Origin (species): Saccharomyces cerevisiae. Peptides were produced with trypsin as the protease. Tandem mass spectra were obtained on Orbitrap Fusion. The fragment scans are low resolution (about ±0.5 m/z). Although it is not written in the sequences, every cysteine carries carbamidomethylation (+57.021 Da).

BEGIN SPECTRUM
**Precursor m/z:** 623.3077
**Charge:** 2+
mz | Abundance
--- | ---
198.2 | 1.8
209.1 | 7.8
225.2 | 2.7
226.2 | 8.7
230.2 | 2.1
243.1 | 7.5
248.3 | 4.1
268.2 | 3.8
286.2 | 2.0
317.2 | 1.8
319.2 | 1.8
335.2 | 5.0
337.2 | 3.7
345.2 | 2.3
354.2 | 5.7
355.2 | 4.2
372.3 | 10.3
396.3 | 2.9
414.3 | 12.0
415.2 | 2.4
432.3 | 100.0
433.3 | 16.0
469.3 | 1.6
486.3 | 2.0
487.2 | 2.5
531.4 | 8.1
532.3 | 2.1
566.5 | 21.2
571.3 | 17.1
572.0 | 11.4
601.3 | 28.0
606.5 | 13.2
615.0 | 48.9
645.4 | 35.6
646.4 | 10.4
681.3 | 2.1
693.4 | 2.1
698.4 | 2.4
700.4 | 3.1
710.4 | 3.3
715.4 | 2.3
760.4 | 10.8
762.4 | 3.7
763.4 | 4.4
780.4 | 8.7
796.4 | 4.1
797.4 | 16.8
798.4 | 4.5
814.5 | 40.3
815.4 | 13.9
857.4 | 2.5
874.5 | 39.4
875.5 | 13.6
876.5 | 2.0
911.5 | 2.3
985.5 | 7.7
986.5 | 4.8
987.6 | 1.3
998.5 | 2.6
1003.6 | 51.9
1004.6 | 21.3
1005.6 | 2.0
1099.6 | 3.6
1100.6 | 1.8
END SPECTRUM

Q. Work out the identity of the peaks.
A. y2+ (248.3); y3+ (335.2); y4+ (432.3); y5+ (531.4); y6+ (645.4); y7+ (760.4); y8+ (874.5); y9+ (1003.6); y10++ (566.5); b2+ (243.1); b3+ (372.3); b4+ (486.3); b5+ (601.3); b6+ (715.4); b7+ (814.5); b8+ (911.5); b9+ (998.5); b10+ (1099.6); y2-H2O+ (230.2); y4-H2O+ (414.3); y8-NH3+ (857.4); y9-H2O+ (985.5); b2-H2O+ (225.2); b2-NH3+ (226.2); b3-H2O+ (354.2); b4-NH3+ (469.3); b6-NH3+ (698.4); b7-H2O+ (796.4); b7-NH3+ (797.4); y4+ iso1 (433.3); y5+ iso1 (532.3); y6+ iso1 (646.4); b7-NH3+ iso1 (798.4); b7+ iso1 (815.4); y8+ iso1 (875.5); y9+ iso1 (1004.6); b10+ iso1 (1100.6)

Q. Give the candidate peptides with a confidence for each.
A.
* NKENDNVPSTK (very strong, 99%)